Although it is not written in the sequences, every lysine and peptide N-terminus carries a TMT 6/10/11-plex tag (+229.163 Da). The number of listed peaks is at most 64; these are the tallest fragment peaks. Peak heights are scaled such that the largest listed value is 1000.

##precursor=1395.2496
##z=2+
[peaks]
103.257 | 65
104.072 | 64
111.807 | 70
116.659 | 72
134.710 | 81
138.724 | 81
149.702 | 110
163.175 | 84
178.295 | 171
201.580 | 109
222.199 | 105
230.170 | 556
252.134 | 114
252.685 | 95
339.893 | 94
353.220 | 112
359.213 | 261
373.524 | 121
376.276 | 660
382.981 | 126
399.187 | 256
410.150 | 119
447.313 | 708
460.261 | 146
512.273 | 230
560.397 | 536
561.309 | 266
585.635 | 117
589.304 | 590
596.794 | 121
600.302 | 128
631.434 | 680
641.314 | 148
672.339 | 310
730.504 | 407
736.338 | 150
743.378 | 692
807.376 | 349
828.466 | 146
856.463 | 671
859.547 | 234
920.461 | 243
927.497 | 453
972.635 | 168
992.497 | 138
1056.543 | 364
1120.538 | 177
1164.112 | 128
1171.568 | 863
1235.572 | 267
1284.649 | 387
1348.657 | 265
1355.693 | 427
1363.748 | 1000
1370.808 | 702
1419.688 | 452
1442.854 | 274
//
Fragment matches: 376.276: y_1; 447.313: y_2; 560.397: y_3; 631.434: y_4; 730.504: y_5; 859.547: y_6; 972.635: y_7; 1370.808: y_11; 359.213: b_1; 460.261: b_2; 589.304: b_3; 736.338: b_4; 807.376: b_5; 920.461: b_6; 1120.538: b_8; 1235.572: b_9; 1348.657: b_10; 1419.688: b_11; 672.339: b_4-CH4SO; 743.378: b_5-CH4SO; 856.463: b_6-CH4SO; 927.497: b_7-CH4SO; 1056.543: b_8-CH4SO; 1171.568: b_9-CH4SO; 1284.649: b_10-CH4SO; 1355.693: b_11-CH4SO; 561.309: a_3; 353.220: internal-LAPA; 399.187: internal-PATE; 512.273: internal-PATEI; 641.314: internal-PATEIE; 230.170: intact tag
Peptide: ETEM[Oxidation]ALAEDLAPATEIEVALAK (confident, 99%)
PTMs: oxidation on M4
Elemental formula: C116[13C]8H207N25[15N]2O42S
Error: +0.9 ppm
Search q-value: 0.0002
Organism: Canis lupus
Neutral mass: 2788.485 Da

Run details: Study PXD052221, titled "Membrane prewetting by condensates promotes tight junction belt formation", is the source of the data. This sample is of Canis lupus familiaris origin. Conditions of this sample: strain: MDCK-II. Cleavage enzyme: trypsin. Tandem mass spectra were obtained on Orbitrap Fusion Lumos.